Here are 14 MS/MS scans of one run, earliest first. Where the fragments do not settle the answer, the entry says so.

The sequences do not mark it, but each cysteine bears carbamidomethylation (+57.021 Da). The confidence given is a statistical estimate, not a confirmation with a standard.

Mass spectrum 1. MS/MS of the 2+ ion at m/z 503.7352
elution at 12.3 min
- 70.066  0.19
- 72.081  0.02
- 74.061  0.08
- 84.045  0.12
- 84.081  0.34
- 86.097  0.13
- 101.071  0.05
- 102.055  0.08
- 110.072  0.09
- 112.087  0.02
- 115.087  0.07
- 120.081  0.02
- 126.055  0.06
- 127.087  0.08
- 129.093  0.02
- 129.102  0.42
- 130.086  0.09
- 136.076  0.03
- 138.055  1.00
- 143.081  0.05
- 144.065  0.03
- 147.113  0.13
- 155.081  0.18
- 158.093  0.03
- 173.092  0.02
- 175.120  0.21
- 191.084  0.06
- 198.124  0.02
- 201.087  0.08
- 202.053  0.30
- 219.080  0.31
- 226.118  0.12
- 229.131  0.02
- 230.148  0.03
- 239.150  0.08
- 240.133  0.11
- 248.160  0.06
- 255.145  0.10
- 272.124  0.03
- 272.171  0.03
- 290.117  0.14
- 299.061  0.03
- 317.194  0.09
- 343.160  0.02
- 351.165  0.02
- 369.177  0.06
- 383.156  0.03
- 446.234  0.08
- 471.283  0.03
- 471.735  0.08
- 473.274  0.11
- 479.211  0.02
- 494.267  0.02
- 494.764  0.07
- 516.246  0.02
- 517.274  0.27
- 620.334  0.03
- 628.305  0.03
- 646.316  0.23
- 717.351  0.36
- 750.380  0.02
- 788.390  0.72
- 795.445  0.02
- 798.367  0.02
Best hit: AM[Oxidation]AAEAEAAR
Conf.: very likely
Modified residues: oxidation on M2; Calculated mass: 1005.4549 Da; Intensity explained: 43%; Backbone bonds with an ion: 7 of 9; Order not fixed by the main ion series: A1-M2
Peaks accounted for: y(8) (788.390) | y(7) (717.351) | b(2) (219.080) | y(5) (517.274) | y(6) (646.316) | y(1) (175.120) | b(2)-CH4SO (155.081) | b(3) (290.117) | immonium E-H2O (84.045) | b(3)-CH4SO (226.118) | y(3) (317.194) | immonium E (102.055) | parent-CH4SO^2+ (471.735) | y(4) (446.234) | a(2) (191.084) | internal-AAE (272.124) | y(1)-NH3 (158.093) | y(6)-H2O (628.305) | y(2)-NH3 (229.131) | internal-AAEA (343.160) | immonium R-NH3 (112.087)

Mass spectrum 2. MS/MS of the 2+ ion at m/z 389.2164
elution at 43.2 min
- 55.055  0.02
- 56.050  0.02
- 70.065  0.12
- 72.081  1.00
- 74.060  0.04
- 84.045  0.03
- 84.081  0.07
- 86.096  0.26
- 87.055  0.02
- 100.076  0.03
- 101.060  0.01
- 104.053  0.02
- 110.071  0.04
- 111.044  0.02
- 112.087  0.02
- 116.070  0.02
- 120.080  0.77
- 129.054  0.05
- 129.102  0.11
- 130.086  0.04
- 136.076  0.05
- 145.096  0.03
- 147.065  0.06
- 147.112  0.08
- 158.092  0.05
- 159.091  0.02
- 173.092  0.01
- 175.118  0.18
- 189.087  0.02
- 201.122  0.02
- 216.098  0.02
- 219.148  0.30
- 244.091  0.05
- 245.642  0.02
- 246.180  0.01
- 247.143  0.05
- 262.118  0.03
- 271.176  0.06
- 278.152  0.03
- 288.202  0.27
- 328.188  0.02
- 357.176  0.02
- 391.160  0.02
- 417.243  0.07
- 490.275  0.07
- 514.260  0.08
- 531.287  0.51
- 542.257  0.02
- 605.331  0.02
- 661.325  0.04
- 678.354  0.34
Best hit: VFDGAIR
Conf.: toss-up
Peaks accounted for: immonium V (72.081) | immonium F (120.080) | y(5) (531.287) | y(6) (678.354) | a(2) (219.148) | y(2) (288.202) | immonium L/I (86.096) | y(1) (175.118) | y(5)-NH3 (514.260) | y(2)-NH3 (271.176) | internal-DGA (244.091) | b(2) (247.143) | y(1)-NH3 (158.092) | y(6)-NH3 (661.325) | internal-FDGA (391.160) | internal-DGAI (357.176) | immonium R-NH3 (112.087)

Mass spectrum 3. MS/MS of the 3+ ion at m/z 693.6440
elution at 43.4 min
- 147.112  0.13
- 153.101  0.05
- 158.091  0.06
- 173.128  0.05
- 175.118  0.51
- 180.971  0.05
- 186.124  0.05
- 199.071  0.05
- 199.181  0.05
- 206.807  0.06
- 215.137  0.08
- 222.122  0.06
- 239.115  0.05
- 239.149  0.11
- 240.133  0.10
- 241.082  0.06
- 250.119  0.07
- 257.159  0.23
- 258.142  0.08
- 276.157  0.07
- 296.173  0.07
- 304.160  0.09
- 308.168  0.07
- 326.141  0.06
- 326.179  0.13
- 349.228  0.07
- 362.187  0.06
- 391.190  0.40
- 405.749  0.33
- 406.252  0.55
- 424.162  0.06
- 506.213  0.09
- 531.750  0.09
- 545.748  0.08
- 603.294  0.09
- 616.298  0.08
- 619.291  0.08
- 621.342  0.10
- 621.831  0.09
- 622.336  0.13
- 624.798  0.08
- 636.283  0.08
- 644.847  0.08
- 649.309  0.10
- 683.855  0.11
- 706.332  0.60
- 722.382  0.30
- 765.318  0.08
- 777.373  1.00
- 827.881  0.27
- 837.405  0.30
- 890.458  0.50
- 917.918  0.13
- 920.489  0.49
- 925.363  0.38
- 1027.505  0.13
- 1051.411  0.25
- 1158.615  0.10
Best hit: no peptide assigned

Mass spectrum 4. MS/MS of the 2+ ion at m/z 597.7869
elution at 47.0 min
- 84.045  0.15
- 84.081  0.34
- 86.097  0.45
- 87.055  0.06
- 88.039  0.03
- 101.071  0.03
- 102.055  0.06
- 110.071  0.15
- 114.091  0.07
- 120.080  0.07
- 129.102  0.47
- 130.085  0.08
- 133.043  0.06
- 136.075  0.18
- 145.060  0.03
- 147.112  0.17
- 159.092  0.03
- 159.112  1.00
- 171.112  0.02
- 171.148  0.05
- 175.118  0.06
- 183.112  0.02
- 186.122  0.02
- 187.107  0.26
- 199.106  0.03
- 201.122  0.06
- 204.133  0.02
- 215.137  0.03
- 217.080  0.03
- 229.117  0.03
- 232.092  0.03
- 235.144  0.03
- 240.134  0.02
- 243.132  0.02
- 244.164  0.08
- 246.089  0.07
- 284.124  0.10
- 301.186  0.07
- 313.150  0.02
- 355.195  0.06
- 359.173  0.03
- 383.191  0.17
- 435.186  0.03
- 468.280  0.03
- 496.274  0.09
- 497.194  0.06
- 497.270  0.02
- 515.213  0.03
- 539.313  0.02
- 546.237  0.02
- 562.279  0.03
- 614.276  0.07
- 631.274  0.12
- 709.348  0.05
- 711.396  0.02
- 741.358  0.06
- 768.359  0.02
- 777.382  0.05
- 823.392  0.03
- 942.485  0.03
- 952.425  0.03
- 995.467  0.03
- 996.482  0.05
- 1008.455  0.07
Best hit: IEENFTQADK
Conf.: likely
Peaks accounted for: y(1)-H2O (129.102) | immonium L/I (86.097) | immonium K-NH3 (84.081) | y(1) (147.112) | immonium E-H2O (84.045) | y(1)-NH3 (130.085) | immonium F (120.080) | immonium E (102.055) | immonium N (87.055) | y(6) (709.348) | immonium D (88.039) | a(2) (215.137) | y(8) (952.425) | immonium Q (101.071) | y(7) (823.392) | y(5) (562.279) | b(2) (243.132)

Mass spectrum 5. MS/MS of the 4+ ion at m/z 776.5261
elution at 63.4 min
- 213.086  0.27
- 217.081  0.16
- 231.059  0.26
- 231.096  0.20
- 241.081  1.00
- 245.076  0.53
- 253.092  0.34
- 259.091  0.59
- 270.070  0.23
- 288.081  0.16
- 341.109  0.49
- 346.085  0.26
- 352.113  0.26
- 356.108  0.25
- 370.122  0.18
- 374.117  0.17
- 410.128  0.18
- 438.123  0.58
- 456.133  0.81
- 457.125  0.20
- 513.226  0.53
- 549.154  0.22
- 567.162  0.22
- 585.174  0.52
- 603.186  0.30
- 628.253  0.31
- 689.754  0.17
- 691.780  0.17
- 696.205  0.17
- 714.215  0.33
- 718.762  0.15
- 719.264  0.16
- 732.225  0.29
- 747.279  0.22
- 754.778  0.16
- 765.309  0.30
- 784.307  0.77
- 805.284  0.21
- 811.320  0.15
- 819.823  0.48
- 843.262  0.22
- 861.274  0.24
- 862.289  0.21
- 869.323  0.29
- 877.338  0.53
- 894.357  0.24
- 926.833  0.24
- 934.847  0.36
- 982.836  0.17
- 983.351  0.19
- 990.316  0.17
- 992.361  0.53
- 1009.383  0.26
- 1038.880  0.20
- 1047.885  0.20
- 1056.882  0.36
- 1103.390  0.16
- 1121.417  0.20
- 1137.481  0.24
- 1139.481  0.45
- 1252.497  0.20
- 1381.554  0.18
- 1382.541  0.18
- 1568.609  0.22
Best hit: unassigned

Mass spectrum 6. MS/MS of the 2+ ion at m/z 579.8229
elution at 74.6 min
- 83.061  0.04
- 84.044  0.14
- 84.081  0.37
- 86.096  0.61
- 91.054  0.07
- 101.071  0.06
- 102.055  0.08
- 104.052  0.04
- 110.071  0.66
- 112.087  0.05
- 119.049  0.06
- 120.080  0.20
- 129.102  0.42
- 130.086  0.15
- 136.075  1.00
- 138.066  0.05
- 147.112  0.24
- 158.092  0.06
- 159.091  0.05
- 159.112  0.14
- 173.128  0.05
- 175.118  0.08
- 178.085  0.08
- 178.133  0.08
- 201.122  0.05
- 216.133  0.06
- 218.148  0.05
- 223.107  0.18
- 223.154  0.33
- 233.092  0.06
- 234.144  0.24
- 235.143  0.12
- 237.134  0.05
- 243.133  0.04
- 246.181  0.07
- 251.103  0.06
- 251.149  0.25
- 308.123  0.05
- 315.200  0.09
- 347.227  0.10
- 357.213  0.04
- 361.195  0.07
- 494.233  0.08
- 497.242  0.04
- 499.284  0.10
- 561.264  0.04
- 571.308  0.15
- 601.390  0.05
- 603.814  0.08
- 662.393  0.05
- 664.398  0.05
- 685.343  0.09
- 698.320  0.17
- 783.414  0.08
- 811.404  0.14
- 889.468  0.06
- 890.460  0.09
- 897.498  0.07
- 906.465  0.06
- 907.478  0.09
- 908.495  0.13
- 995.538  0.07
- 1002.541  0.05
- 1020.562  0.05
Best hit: no peptide assigned

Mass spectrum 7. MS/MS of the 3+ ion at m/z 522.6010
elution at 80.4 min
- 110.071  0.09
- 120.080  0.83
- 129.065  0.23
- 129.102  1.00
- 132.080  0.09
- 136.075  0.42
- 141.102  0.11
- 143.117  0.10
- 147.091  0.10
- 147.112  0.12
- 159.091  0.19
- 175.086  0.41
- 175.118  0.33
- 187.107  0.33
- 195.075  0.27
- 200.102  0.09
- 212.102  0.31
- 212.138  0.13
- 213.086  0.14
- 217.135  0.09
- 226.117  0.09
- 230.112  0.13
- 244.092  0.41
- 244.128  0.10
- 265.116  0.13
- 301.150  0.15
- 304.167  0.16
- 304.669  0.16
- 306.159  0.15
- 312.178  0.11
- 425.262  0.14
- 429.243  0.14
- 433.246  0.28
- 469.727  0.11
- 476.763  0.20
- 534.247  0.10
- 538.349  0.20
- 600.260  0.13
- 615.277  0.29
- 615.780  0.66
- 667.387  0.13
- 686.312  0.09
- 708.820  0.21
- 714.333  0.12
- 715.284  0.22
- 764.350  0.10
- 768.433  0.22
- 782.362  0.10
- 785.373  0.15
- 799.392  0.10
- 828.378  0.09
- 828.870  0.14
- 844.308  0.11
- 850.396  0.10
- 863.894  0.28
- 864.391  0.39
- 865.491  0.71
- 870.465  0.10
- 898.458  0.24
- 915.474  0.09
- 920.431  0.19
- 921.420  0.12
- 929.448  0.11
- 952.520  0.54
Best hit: unknown

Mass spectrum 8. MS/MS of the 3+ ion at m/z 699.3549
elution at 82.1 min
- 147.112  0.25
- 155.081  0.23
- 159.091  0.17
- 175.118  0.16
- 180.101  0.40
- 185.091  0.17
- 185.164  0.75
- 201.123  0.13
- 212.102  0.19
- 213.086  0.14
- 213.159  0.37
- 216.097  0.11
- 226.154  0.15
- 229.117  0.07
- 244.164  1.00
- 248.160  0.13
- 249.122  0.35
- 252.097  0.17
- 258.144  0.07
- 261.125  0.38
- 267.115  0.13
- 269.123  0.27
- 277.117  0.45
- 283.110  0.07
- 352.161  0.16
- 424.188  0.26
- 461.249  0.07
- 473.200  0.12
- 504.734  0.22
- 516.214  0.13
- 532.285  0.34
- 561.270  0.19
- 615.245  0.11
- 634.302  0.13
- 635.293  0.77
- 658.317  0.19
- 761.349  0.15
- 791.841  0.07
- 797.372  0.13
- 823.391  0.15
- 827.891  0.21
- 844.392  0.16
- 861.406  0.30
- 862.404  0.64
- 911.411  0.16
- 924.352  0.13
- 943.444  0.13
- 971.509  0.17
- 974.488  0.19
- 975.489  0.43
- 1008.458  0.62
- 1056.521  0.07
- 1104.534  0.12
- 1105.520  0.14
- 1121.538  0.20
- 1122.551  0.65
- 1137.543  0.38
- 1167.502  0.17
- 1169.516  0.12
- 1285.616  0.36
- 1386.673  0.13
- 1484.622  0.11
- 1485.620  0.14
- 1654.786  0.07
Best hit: no peptide assigned

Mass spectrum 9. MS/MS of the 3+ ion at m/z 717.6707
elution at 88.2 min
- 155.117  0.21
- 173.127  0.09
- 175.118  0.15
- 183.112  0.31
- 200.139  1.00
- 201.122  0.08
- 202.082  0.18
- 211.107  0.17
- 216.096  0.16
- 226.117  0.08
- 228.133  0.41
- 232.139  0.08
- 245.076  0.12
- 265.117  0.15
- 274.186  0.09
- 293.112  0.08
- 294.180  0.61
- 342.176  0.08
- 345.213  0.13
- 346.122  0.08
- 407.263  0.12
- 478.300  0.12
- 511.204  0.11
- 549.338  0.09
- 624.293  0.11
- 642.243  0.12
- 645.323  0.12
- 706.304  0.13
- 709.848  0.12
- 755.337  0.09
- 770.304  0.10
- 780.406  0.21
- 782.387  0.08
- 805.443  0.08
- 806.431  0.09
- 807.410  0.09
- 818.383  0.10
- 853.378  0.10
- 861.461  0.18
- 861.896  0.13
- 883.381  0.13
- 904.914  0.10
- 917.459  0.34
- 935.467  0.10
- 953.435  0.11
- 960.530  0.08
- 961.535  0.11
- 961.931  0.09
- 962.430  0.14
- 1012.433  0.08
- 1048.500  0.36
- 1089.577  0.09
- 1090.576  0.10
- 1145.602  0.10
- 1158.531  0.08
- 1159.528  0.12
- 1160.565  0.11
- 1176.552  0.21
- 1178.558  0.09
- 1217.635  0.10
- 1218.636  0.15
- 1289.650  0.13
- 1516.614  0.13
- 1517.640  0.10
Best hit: not identified

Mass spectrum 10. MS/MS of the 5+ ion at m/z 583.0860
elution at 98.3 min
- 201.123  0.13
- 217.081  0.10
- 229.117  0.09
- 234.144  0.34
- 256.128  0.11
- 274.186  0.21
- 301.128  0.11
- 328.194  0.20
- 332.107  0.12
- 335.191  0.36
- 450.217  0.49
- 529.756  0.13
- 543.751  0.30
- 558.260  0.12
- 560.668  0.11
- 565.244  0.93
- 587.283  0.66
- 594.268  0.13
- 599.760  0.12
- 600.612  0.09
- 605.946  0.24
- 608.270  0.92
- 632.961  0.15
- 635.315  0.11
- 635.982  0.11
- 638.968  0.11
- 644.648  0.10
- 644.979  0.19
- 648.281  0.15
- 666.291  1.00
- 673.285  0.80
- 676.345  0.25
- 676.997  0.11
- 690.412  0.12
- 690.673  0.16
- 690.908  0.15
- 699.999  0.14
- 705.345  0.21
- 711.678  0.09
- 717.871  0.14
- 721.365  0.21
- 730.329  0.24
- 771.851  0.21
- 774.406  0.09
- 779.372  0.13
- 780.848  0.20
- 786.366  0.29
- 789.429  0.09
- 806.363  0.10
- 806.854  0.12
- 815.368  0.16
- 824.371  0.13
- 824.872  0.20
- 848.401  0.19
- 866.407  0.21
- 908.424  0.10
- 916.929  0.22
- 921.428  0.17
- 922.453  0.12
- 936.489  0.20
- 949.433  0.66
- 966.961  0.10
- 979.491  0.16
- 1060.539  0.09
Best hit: no reliable match

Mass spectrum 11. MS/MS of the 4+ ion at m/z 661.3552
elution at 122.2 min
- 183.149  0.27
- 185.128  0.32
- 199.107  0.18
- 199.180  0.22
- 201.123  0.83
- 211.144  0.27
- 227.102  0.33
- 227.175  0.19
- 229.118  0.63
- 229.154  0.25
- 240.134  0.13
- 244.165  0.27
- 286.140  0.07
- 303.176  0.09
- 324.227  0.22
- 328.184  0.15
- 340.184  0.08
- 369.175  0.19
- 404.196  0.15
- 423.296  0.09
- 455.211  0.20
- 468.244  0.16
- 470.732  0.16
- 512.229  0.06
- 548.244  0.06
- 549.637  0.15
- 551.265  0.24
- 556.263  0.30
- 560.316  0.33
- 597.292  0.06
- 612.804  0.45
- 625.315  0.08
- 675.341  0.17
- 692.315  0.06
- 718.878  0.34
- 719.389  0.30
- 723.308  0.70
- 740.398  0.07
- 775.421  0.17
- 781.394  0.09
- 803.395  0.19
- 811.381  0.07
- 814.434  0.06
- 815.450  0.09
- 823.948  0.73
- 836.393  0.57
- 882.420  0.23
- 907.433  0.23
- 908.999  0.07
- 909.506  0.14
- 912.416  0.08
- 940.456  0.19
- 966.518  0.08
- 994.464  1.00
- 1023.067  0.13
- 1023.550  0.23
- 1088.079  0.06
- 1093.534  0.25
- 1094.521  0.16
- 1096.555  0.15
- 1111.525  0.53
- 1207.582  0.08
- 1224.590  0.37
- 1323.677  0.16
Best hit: ALADPELDGLPLLVLGNHQDKEGAR as its M+1 isotope
Conf.: very likely
Modified residues: none; Calculated mass: 2640.3871 Da; Intensity explained: 43%; Backbone bonds with an ion: 17 of 24; Order not fixed by the main ion series: A1-L2, A3-P5, G16-N17, K21-E22, G23-R25
Peaks accounted for: y(15)^2+ (823.948) | y(10) (1111.525) | y(11)^2+ (612.804) | y(11) (1224.590) | y(13)^2+ (718.878) | y(5) (560.316) | b(2) (185.128) | y(10)^2+ (556.263) | b(9) (882.420) | internal-LPL (324.227) | internal-DPEL (455.211) | y(7) (803.395) | y(8) (940.456) | y(6) (675.341) | y(14)^2+ (775.421) | y(12) (1323.677) | b(5) (468.244) | y(8)^2+ (470.732) | y(15)^3+ (549.637) | y(17)^2+ iso1 (909.506) | y(19)^2+ (1023.067) | y(3) (303.176) | internal-PLLV (423.296) | y(15)-NH3^2+ (815.450) | internal-PEL (340.184) | internal-PELDGL (625.315) | y(11)-NH3 (1207.582) | y(18)^2+ (966.518) | y(17)^2+ (908.999) | internal-LDG (286.140) | b(6) (597.292)
Apparently also in the isolation window: DLVSAIGDFCPK [z=2] - b(2) (229.118) | y(2) (244.165) | b(3) (328.184) | y(3) (404.196) | y(4) (551.265) | y(6) (723.308) | y(7) (836.393) | y(8) (907.433) | y(9) (994.464) | y(10) (1093.534)

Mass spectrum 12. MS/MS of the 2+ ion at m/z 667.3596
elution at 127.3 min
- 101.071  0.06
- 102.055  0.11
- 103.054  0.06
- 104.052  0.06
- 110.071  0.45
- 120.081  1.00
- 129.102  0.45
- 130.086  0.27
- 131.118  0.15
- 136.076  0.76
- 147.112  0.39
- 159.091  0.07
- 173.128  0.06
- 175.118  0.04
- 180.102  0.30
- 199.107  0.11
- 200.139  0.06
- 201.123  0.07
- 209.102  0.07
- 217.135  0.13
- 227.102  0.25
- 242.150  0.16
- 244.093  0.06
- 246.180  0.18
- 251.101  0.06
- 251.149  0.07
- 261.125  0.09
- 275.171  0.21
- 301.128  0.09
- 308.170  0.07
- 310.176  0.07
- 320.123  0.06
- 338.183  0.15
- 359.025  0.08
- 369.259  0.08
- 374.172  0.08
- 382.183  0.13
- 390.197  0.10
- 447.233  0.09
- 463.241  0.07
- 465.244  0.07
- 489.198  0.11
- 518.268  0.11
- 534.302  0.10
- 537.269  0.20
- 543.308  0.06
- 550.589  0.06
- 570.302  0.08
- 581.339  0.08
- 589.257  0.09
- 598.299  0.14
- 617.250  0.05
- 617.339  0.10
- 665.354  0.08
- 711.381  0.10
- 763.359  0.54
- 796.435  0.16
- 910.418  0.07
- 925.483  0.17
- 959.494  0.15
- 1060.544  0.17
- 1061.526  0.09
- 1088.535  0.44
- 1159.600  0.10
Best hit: unknown
Part of the spectrum fits: IM[Oxidation]LSHLVDYFPEFDGAK [z=3] - y(1) (147.112) | b(2) (261.125) | y(3) (275.171) | y(4) (390.197) | y(5) (537.269) | b(5) (598.299) | b(6) (711.381) | y(7) (763.359) | b(8) (925.483)

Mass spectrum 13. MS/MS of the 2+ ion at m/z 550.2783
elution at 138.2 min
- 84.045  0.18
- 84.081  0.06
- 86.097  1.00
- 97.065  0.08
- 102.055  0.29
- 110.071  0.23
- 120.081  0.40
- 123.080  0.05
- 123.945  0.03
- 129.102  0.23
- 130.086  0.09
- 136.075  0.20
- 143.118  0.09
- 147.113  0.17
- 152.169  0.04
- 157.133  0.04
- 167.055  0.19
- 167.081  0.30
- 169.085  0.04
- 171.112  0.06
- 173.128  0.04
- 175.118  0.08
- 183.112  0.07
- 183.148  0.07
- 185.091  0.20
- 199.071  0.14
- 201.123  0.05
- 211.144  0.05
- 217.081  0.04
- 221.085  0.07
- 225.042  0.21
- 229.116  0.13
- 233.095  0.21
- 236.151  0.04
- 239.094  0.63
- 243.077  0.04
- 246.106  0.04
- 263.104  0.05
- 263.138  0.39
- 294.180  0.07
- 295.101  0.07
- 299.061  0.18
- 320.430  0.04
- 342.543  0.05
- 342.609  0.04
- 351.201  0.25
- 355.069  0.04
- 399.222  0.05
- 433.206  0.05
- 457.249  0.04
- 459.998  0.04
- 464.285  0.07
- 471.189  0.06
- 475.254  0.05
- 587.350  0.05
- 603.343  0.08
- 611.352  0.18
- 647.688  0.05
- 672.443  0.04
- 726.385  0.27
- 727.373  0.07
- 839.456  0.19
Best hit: unassigned

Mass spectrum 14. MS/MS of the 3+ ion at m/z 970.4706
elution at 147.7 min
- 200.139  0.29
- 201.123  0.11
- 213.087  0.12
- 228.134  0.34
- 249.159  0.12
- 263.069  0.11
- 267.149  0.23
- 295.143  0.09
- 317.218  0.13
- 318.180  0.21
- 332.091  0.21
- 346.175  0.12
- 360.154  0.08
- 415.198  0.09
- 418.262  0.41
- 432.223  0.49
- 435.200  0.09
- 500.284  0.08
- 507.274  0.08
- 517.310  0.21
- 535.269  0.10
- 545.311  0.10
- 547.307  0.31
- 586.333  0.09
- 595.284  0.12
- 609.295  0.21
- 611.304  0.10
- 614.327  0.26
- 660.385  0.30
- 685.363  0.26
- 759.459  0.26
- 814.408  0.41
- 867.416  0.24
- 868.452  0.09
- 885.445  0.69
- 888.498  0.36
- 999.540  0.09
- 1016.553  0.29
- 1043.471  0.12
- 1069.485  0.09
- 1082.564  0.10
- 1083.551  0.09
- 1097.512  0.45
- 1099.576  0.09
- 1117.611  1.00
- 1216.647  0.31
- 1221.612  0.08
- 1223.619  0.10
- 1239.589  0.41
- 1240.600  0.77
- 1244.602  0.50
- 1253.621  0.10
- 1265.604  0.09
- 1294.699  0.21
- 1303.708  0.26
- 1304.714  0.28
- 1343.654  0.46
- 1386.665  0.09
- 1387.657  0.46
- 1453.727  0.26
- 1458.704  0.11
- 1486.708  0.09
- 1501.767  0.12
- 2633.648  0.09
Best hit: none found

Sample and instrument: The sample was taken from Mytilus edulis. Proteins were subjected to digestion with trypsin. The experiment used Q Exactive as its mass spectrometer.